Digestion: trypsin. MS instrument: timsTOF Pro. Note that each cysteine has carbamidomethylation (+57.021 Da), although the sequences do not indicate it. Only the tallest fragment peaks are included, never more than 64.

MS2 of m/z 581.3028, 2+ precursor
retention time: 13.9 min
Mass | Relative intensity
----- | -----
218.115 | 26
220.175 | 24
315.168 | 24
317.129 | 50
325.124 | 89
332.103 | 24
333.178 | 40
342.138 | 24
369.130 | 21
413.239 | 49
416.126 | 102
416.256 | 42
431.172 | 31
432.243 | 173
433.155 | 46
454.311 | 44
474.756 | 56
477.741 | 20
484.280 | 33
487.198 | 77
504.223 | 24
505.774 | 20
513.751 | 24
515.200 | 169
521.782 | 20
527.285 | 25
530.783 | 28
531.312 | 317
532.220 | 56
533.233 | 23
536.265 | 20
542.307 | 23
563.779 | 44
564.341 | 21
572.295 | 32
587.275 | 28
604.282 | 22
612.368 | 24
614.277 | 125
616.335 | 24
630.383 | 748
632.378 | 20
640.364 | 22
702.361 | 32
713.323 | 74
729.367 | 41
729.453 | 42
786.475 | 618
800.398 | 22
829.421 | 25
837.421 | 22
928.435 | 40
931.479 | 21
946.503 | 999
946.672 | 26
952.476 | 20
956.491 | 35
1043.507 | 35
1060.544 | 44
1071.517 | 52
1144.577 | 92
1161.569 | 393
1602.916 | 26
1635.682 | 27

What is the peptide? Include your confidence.
TNCGVVVVDAK 99%

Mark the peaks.
315.168	y3-18
317.129	internal-CGV
332.103	internal-NCG
333.178	y3
413.239	internal-VVVD
416.126	b4-17
431.172	internal-NCGV
432.243	y4
433.155	b4
504.223	a5
515.200	b5-17
530.783	y10^2
531.312	y5
532.220	b5
572.295	precursor-18^2
612.368	y6-18
630.383	y6
713.323	b7-17
729.453	y7
786.475	y8
829.421	b8
946.503	y9
1043.507	y10-17
1060.544	y10

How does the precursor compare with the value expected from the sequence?
theoretical_mz=581.3003; error=+4.4 ppm.

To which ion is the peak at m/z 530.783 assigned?
The ion y10^2 accounts for m/z 530.783: the last 10 residues (NCGVVVVDAK), charge 2+.